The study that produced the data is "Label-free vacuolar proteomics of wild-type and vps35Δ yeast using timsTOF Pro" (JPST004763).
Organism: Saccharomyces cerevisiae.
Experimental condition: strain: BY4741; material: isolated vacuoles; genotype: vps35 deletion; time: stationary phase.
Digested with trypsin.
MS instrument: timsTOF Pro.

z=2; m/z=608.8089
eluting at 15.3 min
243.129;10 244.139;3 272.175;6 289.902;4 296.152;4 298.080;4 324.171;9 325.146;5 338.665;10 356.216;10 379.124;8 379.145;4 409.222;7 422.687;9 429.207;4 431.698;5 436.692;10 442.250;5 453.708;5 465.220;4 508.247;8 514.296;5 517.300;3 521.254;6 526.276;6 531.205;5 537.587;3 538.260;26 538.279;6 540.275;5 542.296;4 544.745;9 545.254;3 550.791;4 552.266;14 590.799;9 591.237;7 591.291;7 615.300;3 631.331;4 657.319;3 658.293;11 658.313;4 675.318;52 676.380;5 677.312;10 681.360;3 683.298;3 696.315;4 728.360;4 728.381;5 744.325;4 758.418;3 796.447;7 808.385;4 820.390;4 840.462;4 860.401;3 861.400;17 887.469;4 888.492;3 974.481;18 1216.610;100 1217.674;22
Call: LELWHEAYR
Estimated confidence: very high
PTMs: none
Calculated monoisotopic mass: 1215.6037 Da
Error: -0.3 ppm
Matched intensity: 49%
Cleavages seen: 6 of 8
From protein: Eukaryotic translation initiation factor 3 subunit A (RPG1, P38249)
Organism: Saccharomyces cerevisiae
Neutral mass: 1215.603 Da
Order taken from the database: A7-R9
Fragment ions:
243.129	b2
356.216	b3
409.222	y3
422.687	y6-NH3²⁺
538.260	y4
542.296	b4
552.266	y8²⁺
658.293	y5-NH3
675.318	y5
861.400	y6
974.481	y7
1216.610	parent